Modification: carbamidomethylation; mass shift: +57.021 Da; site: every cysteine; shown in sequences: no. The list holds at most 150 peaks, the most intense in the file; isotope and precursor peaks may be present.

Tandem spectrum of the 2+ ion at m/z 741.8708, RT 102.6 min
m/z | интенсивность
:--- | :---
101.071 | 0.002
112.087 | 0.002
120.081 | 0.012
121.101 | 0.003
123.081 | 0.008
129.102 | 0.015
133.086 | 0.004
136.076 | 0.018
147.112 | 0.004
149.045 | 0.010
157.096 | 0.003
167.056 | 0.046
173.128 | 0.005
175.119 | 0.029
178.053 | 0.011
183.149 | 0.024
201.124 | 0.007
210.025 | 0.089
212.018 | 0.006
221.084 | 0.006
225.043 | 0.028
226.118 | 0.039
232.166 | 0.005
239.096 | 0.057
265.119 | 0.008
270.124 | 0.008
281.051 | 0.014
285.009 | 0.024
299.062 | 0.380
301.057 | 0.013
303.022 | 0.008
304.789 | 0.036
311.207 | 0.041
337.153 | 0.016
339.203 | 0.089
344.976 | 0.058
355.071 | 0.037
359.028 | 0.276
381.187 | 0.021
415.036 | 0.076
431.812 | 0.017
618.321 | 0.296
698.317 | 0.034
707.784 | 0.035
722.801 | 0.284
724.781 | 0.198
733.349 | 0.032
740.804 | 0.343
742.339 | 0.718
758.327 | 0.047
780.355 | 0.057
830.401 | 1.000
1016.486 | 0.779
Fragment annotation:
  830.40 y7
  1016.49 y8
  618.32 y5
  339.20 b4
  311.21 a4
  226.12 b3
  733.35 y6
  175.12 y1
  101.07 a2
  112.09 Imm-R-NH3
Hits:
  AGPLQWPDLNSER 0.99
Modifications: none | Molecular formula: C65H99N19O21 | Calculated mass: 1481.7263 Da | Matched intensity: 43% | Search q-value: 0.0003 | Residues the ladder does not order: A1-P3, L9-E12

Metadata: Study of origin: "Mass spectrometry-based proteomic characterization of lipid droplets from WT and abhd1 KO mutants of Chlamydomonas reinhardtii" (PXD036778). The material is from Chlamydomonas reinhardtii. The sample: material: isolated lipid droplets; treatment: nitrogen starvation; genotype: abhd1-2 knockout. The protease used was trypsin. Measurements were performed with Q Exactive HF as the instrument.